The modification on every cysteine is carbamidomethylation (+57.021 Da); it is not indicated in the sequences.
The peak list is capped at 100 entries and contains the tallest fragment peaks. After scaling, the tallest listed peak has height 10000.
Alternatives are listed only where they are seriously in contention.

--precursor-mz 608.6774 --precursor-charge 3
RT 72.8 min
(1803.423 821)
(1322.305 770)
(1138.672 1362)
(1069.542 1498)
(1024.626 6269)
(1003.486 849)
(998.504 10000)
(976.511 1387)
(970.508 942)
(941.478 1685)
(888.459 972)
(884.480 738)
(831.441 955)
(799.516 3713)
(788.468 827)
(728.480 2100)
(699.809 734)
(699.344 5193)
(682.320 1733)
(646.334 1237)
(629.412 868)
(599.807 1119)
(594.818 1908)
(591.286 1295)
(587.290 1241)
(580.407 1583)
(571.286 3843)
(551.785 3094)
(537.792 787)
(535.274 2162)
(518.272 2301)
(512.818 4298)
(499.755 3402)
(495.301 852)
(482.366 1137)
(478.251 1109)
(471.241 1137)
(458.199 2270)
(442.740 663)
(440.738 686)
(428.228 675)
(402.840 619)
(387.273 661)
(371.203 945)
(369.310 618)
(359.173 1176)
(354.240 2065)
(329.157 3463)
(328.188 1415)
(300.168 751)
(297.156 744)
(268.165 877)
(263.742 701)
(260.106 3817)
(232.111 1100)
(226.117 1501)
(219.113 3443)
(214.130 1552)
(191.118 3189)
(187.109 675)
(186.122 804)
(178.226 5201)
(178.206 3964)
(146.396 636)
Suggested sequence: VCVLDVNPQAVK(+114.04)VLR
Reliability: firm
Chemical formula: C79H138N24O23S
Monoisotopic mass: 1823.0087 Da
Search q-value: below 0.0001
Protein: MAGUK p55 subfamily member 2 (MPP2, Q14168)
Taxon: Homo sapiens
Stretches of unproven order: V1-C2, L4-D5, P8-Q9, V13-R15
Peak identities: a2 = 232.11; b2 = 260.11; int(PQA) = 297.16; int(VLD) = 328.19; b3 = 359.17; y3 = 387.27; y8²⁺ = 512.82; b5 = 587.29; y4 = 629.41; y5 = 728.48; y6 = 799.52; y8 = 1024.63; y9 = 1138.67

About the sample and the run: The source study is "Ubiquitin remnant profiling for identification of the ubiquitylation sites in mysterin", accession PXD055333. Sample species: Homo sapiens. Experimental condition: strain: HEK293T; material: cells; genotype: mysterin RING finger and RZ finger mutant (H4014N/H4509A) overexpression; extract: K-ε-GG ubiquitin remnant peptide enrichment. Cleavage enzyme: trypsin. MS/MS on Orbitrap Fusion Lumos, fragmentation by HCD.